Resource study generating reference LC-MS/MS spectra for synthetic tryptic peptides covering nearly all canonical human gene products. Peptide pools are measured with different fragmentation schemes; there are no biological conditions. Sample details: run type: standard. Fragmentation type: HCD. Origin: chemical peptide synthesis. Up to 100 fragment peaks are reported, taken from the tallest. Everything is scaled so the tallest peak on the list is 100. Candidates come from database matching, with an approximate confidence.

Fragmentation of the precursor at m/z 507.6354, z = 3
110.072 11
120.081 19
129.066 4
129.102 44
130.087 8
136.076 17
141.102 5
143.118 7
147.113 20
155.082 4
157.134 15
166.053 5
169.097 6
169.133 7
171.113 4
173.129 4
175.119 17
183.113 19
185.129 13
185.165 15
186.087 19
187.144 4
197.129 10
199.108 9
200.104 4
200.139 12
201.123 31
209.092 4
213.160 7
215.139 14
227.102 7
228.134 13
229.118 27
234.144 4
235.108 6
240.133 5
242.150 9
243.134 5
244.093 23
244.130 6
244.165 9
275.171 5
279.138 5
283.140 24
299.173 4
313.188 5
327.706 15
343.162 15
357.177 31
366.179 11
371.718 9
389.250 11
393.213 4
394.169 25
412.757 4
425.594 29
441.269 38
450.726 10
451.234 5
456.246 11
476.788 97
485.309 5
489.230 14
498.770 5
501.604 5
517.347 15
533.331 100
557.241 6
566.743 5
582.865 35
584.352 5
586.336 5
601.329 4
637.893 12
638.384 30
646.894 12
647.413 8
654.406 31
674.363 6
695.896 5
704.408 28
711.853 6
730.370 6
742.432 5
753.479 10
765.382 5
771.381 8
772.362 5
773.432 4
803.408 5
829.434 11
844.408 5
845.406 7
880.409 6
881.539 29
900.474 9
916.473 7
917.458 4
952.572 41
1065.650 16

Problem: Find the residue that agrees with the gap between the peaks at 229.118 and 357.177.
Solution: Peak-to-peak difference 128.059; matches glutamine (Q), residue mass 128.059.

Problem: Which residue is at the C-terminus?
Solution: It is arginine (R).

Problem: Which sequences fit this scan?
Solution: {"LDQVIAGAVHKTIR": "99%"}

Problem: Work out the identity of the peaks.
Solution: 175.119 -> y(1)+; 389.250 -> y(3)+; 517.347 -> y(4)+; 654.406 -> y(5)+; 327.706 -> y(5)++; 753.479 -> y(6)+; 412.757 -> y(7)++; 881.539 -> y(8)+; 441.269 -> y(8)++; 952.572 -> y(9)+; 476.788 -> y(9)++; 1065.650 -> y(10)+; 533.331 -> y(10)++; 582.865 -> y(11)++; 646.894 -> y(12)++; 704.408 -> y(13)++; 229.118 -> b(2)+; 357.177 -> b(3)+; 456.246 -> b(4)+; 637.893 -> y(12)-H2O++; 638.384 -> y(12)-NH3++; 695.896 -> y(13)-NH3++; 201.123 -> a(2)+; 129.066 -> internal-AG; 143.118 -> internal-AV-CO; 157.134 -> internal-IA-CO; 171.113 -> internal-AV; 185.129 -> internal-IA; 185.165 -> internal-VI-CO; 187.144 -> internal-TI-CO; 197.129 -> internal-TI-H2O; 200.104 -> internal-AGA; 200.139 -> internal-QV-CO; 213.160 -> internal-VI; 215.139 -> internal-TI; 228.134 -> internal-QV; 242.150 -> internal-IAG; 244.093 -> internal-DQ; 299.173 -> internal-AGAV; 313.188 -> internal-IAGA; 343.162 -> internal-DQV; 110.072 -> imm. H

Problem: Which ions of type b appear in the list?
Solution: b2, b3 and b4.